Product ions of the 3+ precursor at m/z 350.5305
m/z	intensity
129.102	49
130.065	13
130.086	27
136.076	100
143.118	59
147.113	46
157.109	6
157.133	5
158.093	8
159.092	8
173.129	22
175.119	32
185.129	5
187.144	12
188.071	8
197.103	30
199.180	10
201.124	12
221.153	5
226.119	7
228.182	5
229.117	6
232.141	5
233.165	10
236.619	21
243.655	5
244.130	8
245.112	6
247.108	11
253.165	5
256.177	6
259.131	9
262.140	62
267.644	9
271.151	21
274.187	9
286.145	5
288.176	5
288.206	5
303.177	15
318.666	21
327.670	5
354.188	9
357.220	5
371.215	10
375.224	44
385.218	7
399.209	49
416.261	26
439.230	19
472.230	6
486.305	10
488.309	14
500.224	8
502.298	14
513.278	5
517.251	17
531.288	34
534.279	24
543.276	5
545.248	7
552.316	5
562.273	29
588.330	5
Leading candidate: (+57.02)-GRQYLLDK (moderate, 70%)
Precursor neutral mass: 1048.570 Da
Fragment assignments:
129.102 y1-H2O
130.086 y1-NH3
136.076 Y immonium
147.113 y1
244.130 y2-H2O
245.112 y2-NH3
262.140 y2
271.151 b2
371.215 a3
375.224 y3
399.209 b3
488.309 y4
534.279 a4
545.248 b4-NH3
562.273 b4

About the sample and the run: This one is from Homo sapiens. Conditions of this sample: material: lens fiber cells; extract: urea-insoluble fraction; lens region: cortex. The digestion used trypsin. Which instrument and fragmentation? Q Exactive and HCD.